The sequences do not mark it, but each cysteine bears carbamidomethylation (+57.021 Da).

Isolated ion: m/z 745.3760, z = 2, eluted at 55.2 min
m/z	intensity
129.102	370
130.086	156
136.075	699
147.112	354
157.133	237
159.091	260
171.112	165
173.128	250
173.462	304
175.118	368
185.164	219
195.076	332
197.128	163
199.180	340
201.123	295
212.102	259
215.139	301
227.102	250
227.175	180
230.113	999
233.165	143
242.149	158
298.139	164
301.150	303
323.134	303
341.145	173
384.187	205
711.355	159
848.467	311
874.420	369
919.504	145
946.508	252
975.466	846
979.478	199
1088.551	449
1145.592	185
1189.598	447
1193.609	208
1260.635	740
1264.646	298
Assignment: TQATITYQNFFR
Confidence: 99%
Molecular formula: C68H100N18O20 | Measured neutral mass: 1488.737 Da
Annotated peaks: immonium Y at 136.075, y1 at 175.118, int TI-H2O at 197.128, b2-H2O at 212.102, int TI at 215.139, b2 at 230.113, b3 at 301.150, b4-H2O at 384.187, y5 at 711.355, y6 at 874.420, y7 at 975.466, y8 at 1088.551, y9 at 1189.598, y10 at 1260.635

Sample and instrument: For digestion, trypsin was used. Measured on Orbitrap Fusion (HCD).